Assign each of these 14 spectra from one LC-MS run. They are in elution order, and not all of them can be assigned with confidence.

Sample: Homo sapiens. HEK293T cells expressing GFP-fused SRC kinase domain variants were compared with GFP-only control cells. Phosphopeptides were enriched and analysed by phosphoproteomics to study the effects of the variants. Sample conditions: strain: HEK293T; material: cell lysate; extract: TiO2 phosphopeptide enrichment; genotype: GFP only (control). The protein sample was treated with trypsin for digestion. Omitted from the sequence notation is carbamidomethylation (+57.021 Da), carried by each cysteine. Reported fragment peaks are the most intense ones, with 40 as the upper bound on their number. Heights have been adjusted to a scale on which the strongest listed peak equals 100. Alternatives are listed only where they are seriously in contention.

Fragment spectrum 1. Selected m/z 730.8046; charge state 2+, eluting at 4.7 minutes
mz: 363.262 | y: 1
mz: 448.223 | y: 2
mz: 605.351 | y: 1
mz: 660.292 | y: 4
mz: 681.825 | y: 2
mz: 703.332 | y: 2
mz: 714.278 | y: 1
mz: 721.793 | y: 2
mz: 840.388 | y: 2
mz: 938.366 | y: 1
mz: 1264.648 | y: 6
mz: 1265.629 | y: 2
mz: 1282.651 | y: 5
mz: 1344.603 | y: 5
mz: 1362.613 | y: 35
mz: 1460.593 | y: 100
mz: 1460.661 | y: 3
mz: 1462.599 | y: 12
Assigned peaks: y4 at 448.223; y6 at 660.292; y8 at 938.366; y8-H3PO4 at 840.388; b6-H3PO4 at 703.332; p-H3PO4^2+ at 681.825; p-H2O^2+ at 721.793; p at 1460.593
Peptide matches:
* RAKS(+79.97)PT(+79.97)PDGSER (90%)
Calculated monoisotopic mass: 1459.5858 Da
Precursor mass error: +6.1 ppm
Measured neutral mass: 1459.595 Da

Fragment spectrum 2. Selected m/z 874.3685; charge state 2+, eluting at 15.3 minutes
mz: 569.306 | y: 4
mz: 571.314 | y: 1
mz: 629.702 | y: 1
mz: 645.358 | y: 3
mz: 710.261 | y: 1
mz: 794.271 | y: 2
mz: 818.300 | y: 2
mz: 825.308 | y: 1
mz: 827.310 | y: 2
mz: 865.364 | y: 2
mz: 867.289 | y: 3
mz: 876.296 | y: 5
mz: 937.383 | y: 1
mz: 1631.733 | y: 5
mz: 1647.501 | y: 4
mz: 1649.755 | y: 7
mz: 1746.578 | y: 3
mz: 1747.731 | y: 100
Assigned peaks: y6 at 645.358; b5-H3PO4 at 569.306; p-H2O^2+ at 865.364; p at 1747.731
Peptide matches:
* LREST(+79.97)PGDS(+79.97)PSTVNK (40%)
* LRES(+79.97)TPGDS(+79.97)PSTVNK (15%)
Same sequence; the site is what is uncertain.
Measured neutral mass: 1746.722 Da

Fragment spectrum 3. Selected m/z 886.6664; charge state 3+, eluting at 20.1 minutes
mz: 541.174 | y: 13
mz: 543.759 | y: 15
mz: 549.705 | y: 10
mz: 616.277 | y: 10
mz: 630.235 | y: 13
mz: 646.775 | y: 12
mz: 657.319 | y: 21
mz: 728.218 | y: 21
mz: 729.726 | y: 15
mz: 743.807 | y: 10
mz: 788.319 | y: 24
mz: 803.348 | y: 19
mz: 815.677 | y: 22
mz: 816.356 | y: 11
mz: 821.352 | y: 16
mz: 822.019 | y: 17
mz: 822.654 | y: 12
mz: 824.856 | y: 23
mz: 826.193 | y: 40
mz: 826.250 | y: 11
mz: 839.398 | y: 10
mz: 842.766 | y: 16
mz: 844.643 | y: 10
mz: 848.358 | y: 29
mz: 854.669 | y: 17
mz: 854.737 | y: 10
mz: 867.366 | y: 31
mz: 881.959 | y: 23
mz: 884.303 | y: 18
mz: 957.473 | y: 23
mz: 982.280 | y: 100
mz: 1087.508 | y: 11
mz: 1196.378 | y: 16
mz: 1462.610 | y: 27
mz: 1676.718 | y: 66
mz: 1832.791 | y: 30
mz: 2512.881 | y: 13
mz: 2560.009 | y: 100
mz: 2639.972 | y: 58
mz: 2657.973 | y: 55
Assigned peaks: y6 at 826.193; y8 at 982.280; y9^2+ at 541.174; y10 at 1196.378; b6 at 657.319; b10 at 957.473; b11^2+ at 543.759; b14 at 1462.610; b16 at 1676.718; b17^2+ at 867.366; b18 at 1832.791; y6-H3PO4 at 728.218; y8-H3PO4 at 884.303; y10-H3PO4^2+ at 549.705; y14-NH3^2+ at 842.766; y23-NH3 at 2512.881; p at 2657.973
Peptide matches:
* KEEQAASAAAEDTCDVGVS(+79.97)S(+79.97)DDDK (90%)
Calculated monoisotopic mass: 2656.9725 Da
Precursor mass error: +1.8 ppm
Measured neutral mass: 2656.977 Da

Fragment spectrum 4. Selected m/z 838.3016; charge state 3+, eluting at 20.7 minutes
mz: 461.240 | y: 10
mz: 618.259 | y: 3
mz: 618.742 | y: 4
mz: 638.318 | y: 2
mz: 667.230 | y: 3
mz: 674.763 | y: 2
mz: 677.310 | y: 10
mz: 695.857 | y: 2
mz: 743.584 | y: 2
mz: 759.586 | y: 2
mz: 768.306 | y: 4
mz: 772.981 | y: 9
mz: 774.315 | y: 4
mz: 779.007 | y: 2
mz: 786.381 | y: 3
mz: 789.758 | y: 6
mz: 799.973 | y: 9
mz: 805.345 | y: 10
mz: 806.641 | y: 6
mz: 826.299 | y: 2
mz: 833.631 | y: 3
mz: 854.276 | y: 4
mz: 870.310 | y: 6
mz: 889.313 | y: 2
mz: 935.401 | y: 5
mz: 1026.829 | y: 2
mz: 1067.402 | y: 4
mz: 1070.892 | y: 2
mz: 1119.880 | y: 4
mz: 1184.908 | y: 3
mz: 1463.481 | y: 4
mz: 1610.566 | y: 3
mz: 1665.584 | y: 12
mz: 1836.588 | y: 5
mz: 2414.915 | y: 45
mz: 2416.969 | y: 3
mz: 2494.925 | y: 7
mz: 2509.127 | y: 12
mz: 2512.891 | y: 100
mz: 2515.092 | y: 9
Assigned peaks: y4 at 461.240; y6 at 677.310; y8 at 935.401; b5 at 638.318; b8 at 1067.402; b11 at 1463.481; b12^2+ at 789.758; b13^2+ at 854.276; b14 at 1836.588; b16^2+ at 1026.829; y12-H3PO4^2+ at 674.763; y15-H3PO4^2+ at 889.313; p at 2512.891
Peptide matches:
* VLHCQFS(+79.97)DNS(+79.97)DDEESEGQEK (90%)
Calculated monoisotopic mass: 2511.8775 Da
Precursor mass error: +2.2 ppm
Measured neutral mass: 2511.883 Da

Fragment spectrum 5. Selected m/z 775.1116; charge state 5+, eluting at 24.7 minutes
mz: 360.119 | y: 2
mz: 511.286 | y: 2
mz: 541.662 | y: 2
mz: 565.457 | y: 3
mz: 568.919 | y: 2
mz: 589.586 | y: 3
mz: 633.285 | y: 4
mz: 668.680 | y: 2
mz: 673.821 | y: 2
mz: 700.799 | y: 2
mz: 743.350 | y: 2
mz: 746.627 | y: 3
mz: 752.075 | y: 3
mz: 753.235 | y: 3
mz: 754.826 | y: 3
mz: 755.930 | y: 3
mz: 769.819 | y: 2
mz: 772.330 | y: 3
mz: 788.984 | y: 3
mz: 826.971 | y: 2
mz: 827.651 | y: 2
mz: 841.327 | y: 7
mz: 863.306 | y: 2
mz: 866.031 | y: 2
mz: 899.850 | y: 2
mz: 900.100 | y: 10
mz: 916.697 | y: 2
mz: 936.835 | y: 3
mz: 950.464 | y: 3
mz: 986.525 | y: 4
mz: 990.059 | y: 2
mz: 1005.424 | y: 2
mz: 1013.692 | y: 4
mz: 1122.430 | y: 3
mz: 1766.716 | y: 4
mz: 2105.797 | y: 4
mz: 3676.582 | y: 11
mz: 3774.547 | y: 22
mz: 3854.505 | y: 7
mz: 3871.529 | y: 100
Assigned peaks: y14^2+ at 754.826; y16 at 1766.716; y16^3+ at 589.586; b17 at 2105.797; b20^3+ at 826.971; p at 3871.529
Peptide matches:
* FKPHPS(+79.97)NMMSKLS(+79.97)SEDEEEDEAEDDQSEASGKK (10%)
* FKPHPS(+79.97)NMMSKLSS(+79.97)EDEEEDEAEDDQSEASGKK (10%)
* FKPHPSNMMS(+79.97)KLS(+79.97)SEDEEEDEAEDDQSEASGKK (10%)
* FKPHPSNMMSKLS(+79.97)S(+79.97)EDEEEDEAEDDQSEASGKK (10%)
Same sequence; the site is what is uncertain.
Measured neutral mass: 3870.522 Da

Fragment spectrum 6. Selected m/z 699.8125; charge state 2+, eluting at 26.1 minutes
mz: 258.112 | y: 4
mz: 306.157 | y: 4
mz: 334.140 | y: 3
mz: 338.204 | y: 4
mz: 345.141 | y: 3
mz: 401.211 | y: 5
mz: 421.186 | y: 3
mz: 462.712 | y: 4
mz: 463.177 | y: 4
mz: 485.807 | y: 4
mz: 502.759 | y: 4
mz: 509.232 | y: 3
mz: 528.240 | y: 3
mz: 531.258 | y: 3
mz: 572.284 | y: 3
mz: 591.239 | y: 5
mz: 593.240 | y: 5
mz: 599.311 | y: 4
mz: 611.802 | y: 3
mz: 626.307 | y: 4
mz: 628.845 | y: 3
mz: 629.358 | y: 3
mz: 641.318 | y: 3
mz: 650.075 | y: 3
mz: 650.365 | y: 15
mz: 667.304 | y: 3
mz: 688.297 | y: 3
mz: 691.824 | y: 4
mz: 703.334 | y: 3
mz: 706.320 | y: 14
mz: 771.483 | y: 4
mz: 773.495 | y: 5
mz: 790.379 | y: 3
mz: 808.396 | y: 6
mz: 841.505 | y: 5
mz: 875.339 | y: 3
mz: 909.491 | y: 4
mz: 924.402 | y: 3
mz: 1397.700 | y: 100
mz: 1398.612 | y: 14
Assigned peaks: y3 at 334.140; y4 at 463.177; y5 at 591.239; b8 at 808.396; b3-H2O at 258.112; b4-H2O at 345.141; b8-H2O at 790.379; p at 1398.612
Peptide matches:
* SSTSFANIQENSN (90%)
Calculated monoisotopic mass: 1397.6059 Da
Precursor mass error: +3.2 ppm
Measured neutral mass: 1397.610 Da

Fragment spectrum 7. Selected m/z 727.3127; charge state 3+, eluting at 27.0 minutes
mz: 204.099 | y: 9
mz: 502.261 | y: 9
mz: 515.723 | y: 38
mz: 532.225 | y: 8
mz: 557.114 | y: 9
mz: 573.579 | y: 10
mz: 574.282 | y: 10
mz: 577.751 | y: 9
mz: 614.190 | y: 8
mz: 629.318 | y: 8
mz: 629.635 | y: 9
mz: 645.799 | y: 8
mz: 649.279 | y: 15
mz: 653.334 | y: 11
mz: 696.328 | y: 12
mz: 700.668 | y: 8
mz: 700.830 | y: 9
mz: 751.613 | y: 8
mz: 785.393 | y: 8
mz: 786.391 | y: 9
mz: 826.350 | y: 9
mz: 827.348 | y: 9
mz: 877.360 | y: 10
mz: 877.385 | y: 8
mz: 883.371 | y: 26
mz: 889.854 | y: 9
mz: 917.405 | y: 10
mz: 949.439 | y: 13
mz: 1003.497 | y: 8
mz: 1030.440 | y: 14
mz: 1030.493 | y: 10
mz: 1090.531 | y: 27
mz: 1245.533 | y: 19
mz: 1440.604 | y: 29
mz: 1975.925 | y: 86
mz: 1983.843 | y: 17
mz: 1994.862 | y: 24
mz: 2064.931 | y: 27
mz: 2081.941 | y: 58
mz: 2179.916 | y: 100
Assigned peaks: y6 at 826.350; y7 at 883.371; y8 at 1030.440; y8^2+ at 515.723; y11 at 1245.533; y17 at 1994.862; b16^2+ at 889.854; y7-H3PO4 at 785.393; y9-H3PO4 at 1003.497; y10-H3PO4 at 1090.531; y11-H3PO4^2+ at 574.282; b6-H3PO4 at 653.334; p at 2179.916; y6 isotope at 827.348
Peptide matches:
* GQLERS(+79.97)PSGSAFGS(+79.97)QENLR (95%)
Calculated monoisotopic mass: 2178.9096 Da
Precursor mass error: +3.0 ppm
Measured neutral mass: 2178.916 Da

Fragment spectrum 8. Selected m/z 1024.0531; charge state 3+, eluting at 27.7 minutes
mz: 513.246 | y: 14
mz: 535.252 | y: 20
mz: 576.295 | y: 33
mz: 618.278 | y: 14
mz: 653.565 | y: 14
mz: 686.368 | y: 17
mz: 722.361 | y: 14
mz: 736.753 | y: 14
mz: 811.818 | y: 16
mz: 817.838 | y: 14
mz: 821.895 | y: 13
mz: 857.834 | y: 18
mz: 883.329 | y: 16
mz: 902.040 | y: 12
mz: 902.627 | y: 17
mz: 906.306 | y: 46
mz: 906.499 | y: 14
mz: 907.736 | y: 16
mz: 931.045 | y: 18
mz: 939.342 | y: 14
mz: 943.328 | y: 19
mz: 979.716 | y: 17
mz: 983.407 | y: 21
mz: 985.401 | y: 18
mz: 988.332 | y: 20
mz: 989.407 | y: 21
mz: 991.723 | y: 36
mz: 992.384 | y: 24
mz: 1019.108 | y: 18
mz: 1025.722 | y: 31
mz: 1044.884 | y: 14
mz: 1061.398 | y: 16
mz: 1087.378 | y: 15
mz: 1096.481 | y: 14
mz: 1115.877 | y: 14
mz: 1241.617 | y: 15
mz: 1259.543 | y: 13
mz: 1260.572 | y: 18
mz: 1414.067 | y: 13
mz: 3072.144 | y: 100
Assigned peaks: y5 at 576.295; b6 at 618.278; b9 at 983.407; b10 at 1096.481; b11 at 1259.543
Peptide matches:
* RESTGSYSDLYPDSDDS(+79.97)S(+79.97)EDQVENSK (20%)
* RESTGSYSDLYPDS(+79.97)DDSS(+79.97)EDQVENSK (15%)
* RESTGSYSDLYPDS(+79.97)DDS(+79.97)SEDQVENSK (15%)
Same sequence; the site is what is uncertain.
Measured neutral mass: 3069.137 Da

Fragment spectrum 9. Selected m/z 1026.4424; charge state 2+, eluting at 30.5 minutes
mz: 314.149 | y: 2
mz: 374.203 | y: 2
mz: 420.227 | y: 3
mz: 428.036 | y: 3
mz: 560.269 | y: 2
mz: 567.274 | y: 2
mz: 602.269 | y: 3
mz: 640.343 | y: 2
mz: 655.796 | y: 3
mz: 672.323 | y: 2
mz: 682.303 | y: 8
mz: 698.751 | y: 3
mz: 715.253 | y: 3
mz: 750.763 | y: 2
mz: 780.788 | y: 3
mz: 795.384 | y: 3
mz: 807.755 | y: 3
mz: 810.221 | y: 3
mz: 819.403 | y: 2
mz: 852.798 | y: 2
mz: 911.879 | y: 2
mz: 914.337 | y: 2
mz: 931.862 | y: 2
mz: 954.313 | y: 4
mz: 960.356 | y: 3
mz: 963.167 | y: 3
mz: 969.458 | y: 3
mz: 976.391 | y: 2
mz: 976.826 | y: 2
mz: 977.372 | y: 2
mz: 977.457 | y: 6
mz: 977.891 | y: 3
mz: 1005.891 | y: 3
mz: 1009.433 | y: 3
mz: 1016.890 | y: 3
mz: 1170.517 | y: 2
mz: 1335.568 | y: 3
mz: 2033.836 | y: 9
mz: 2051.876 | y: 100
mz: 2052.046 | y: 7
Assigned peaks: y4 at 567.274; y5 at 682.303; y6 at 795.384; b6 at 560.269; y3-H2O at 420.227; p-H3PO4^2+ at 977.457; p at 2051.876
Peptide matches:
* TGSNISGASS(+79.97)DISLDEQYK (25%)
* TGSNISGAS(+79.97)SDISLDEQYK (20%)
* TGSNISGASSDIS(+79.97)LDEQYK (15%)
Same sequence; the site is what is uncertain.
Measured neutral mass: 2050.870 Da

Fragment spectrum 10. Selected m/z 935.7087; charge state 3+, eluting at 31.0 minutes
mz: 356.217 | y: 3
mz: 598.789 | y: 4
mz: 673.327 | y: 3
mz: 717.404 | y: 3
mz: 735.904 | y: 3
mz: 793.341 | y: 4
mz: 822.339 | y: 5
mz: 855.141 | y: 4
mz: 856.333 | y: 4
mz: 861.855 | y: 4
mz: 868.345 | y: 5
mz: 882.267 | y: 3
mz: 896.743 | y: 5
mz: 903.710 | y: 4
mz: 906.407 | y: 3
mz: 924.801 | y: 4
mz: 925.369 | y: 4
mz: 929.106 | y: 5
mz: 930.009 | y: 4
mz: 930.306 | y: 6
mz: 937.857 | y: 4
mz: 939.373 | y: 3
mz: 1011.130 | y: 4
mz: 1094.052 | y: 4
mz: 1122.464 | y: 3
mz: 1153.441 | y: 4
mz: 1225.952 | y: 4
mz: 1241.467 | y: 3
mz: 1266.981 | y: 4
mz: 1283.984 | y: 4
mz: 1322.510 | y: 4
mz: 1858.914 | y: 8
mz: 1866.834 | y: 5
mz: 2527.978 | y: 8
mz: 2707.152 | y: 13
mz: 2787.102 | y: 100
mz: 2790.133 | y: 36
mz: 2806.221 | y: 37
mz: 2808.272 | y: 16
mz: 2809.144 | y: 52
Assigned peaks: y14^2+ at 861.855; b3 at 356.217; b21 at 2527.978; b11-H2O at 1322.510
Peptide matches:
* ELLDS(+79.97)DSDKPCKEEPMEVDDDMK (35%)
* ELLDSDS(+79.97)DKPCKEEPMEVDDDMK (20%)
Same sequence; the site is what is uncertain.
Measured neutral mass: 2804.104 Da

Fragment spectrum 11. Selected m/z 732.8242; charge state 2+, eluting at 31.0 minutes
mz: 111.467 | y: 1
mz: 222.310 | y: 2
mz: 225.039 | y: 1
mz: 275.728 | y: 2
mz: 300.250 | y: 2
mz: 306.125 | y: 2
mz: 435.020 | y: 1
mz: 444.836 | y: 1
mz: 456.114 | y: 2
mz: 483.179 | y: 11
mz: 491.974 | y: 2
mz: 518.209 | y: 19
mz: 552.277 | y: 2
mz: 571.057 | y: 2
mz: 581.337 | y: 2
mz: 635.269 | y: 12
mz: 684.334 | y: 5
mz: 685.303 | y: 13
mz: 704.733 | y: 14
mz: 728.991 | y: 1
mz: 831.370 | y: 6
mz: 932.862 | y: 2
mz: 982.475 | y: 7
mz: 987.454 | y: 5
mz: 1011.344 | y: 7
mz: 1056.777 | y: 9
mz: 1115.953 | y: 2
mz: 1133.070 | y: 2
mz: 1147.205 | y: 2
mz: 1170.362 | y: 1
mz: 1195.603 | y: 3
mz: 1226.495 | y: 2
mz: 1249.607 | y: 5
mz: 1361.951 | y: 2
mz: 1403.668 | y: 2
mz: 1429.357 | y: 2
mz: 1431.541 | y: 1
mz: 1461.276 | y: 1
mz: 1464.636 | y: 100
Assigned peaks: y8 at 982.475; b4 at 483.179; b8 at 1011.344; p at 1464.636
Peptide matches:
* HSEEAEFT(+79.97)PPLK (60%)
Measured neutral mass: 1463.634 Da

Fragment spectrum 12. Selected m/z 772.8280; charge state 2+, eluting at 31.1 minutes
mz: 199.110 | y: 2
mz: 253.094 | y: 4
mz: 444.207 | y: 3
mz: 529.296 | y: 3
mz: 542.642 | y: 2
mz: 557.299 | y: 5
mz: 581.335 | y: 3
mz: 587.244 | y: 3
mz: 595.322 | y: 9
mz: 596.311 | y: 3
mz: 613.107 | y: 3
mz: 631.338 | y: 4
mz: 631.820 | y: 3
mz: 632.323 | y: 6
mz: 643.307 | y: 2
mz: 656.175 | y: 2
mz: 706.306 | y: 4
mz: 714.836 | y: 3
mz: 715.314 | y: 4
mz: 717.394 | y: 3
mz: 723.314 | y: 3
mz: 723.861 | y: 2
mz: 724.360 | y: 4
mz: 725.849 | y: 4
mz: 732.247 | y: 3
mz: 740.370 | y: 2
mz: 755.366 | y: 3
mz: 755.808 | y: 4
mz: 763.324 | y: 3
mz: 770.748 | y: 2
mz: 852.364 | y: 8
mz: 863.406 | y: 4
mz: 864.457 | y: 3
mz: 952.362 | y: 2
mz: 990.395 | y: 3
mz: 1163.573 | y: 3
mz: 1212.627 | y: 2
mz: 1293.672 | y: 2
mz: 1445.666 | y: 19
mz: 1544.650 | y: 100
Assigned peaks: y5 at 595.322; y12^2+ at 715.314; b2 at 253.094; y8-H3PO4 at 864.457; y12-H2O^2+ at 706.306; b8-H3PO4 at 852.364; p at 1544.650
Peptide matches:
* DHGSWSLS(+79.97)PPPER (75%)
* DHGSWS(+79.97)LSPPPER (15%)
Same sequence; the site is what is uncertain.
Measured neutral mass: 1543.641 Da

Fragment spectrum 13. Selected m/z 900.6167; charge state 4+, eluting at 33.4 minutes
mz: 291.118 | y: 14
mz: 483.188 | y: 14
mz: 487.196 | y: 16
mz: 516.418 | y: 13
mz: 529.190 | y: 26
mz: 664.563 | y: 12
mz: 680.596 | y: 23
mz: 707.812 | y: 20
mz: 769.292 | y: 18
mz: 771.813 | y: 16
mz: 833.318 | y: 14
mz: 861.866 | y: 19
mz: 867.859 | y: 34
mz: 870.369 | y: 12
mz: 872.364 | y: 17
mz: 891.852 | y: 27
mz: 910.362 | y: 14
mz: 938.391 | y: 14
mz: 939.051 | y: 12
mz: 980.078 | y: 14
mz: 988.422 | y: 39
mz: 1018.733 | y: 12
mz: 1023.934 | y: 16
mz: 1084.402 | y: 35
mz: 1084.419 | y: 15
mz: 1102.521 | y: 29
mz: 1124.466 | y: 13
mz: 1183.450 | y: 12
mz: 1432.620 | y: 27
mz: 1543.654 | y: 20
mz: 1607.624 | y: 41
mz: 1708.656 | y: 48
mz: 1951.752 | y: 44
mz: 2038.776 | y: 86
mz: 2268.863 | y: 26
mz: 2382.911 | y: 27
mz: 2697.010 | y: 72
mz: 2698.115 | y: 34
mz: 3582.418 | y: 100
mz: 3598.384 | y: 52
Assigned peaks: y14 at 1607.624; y15 at 1708.656; y17 at 1951.752; y18 at 2038.776; y19^2+ at 1084.419; y20 at 2268.863; y21 at 2382.911; y22^3+ at 833.318; b5 at 529.190; b10 at 1102.521; b13 at 1432.620; y16-NH3^2+ at 910.362; y21-NH3^2+ at 1183.450; b14-H2O at 1543.654
Peptide matches:
* DPDSNPYSLLDNTESDQTADTDASESHHS(+79.97)TNR (25%)
* DPDSNPYSLLDNTESDQTADTDASES(+79.97)HHSTNR (20%)
* DPDSNPYSLLDNTESDQTADTDASESHHST(+79.97)NR (15%)
* DPDSNPYSLLDNTESDQTADTDAS(+79.97)ESHHSTNR (10%)
Same sequence; the site is what is uncertain.
Measured neutral mass: 3598.438 Da

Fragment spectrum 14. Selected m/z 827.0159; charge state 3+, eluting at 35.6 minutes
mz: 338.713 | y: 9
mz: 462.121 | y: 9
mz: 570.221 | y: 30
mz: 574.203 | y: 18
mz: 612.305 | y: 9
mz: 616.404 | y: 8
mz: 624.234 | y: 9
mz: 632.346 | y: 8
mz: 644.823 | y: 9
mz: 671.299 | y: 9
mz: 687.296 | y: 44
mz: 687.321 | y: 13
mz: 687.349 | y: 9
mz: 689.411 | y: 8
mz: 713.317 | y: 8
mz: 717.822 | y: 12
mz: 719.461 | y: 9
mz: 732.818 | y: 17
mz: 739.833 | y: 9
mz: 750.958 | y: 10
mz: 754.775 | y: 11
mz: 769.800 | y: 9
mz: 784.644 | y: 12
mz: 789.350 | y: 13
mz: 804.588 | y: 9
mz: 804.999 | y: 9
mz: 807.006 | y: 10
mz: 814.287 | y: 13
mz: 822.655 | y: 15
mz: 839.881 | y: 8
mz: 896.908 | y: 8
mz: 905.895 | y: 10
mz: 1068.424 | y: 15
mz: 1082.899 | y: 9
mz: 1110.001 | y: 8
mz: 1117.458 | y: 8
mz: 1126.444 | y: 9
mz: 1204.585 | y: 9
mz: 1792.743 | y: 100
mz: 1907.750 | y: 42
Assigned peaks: y13^2+ at 732.818; y16 at 1792.743; b6 at 687.296; y20-NH3^2+ at 1117.458
Peptide matches:
* VEQNSEPCAGSSSESDLQT(+79.97)VFK (30%)
* VEQNSEPCAGSSSES(+79.97)DLQTVFK (20%)
* VEQNSEPCAGSSS(+79.97)ESDLQTVFK (5%)
Same sequence; the site is what is uncertain.
Measured neutral mass: 2478.026 Da